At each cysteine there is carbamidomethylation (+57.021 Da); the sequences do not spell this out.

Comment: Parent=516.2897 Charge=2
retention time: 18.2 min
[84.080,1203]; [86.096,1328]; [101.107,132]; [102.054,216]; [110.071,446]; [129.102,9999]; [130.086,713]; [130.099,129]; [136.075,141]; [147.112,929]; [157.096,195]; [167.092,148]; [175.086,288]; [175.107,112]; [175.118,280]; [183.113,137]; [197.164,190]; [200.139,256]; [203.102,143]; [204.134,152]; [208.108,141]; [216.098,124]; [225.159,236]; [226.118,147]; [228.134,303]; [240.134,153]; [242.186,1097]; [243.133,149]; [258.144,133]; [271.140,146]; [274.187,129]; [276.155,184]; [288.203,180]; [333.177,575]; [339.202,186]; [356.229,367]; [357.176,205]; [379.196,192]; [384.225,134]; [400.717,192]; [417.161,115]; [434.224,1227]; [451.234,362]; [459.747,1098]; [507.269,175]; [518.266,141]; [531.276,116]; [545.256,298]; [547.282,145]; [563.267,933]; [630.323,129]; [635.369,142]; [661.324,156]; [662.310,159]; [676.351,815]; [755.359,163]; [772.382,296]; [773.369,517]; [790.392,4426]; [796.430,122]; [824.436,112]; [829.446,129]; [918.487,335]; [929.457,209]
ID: LKNIETGEK
Assignment confidence: 0.99
Precursor error: -1.0 ppm
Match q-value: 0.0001
Residues the ladder does not order: none
Assigned peaks: 84.08 -> imm(K-NH3), 86.10 -> imm(L/I), 101.11 -> imm(K), 102.05 -> imm(E), 129.10 -> y1-H2O, 130.09 -> y1-NH3, 147.11 -> y1, 200.14 -> internal NI-CO, 225.16 -> b2-NH3, 228.13 -> internal NI, 242.19 -> b2, 243.13 -> internal IE, 258.14 -> y2-H2O, 276.16 -> y2, 333.18 -> y3, 339.20 -> b3-NH3, 356.23 -> b3, 357.18 -> internal NIE, 417.16 -> internal ETGE, 434.22 -> y4, 451.23 -> y8-NH3++, 459.75 -> y8++, 545.26 -> y5-H2O, 563.27 -> y5, 676.35 -> y6, 772.38 -> y7-H2O, 773.37 -> y7-NH3, 790.39 -> y7, 918.49 -> y8

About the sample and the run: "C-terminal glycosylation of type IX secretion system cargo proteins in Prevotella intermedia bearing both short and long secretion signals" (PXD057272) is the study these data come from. Sample origin: Prevotella intermedia ATCC 25611 = DSM 20706. Sample details: strain: ATCC 25611; medium: brain-heart infusion and tryptic soy broth with hemin, vitamin K and cysteine; time: 24 h growth. Digest: trypsin. Instrument | Orbitrap Fusion Lumos.